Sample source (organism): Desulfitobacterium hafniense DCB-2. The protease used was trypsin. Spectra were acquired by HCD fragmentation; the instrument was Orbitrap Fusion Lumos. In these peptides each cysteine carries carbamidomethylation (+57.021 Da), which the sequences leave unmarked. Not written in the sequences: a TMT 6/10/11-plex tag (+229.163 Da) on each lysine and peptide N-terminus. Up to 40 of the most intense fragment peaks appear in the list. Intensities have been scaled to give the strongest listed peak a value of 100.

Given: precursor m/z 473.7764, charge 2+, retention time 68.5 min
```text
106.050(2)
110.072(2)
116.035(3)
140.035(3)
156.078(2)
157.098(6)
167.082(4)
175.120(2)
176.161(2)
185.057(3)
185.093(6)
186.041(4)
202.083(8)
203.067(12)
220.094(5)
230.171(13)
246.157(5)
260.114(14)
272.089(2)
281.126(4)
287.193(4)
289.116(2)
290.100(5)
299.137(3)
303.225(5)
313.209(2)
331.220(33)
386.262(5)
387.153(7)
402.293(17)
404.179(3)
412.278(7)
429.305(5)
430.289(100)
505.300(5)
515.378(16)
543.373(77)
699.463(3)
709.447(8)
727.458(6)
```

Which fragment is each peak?
106.050: y1+ +S, 220.094: y2+ +N, 404.179: y4+ +PS, 331.220: b1+ +T, 430.289: b2+ +V, 543.373: b3+ +I, 727.458: b5+ +PS, 202.083: y2-H2O+, 203.067: y2-NH3+, 289.116: y3-H2O+, 290.100: y3-NH3+, 387.153: y4-NH3+, 412.278: b2-H2O+, 709.447: b5-H2O+, 303.225: a1+, 402.293: a2+, 515.378: a3+, 699.463: a5+, 157.098: internal-PS-CO, 167.082: internal-PS-H2O, 185.093: internal-PS, 281.126: internal-PSN-H2O, 299.137: internal-PSN, 230.171: cleaved tag

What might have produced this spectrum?
TVIPSNS (confidence 95%)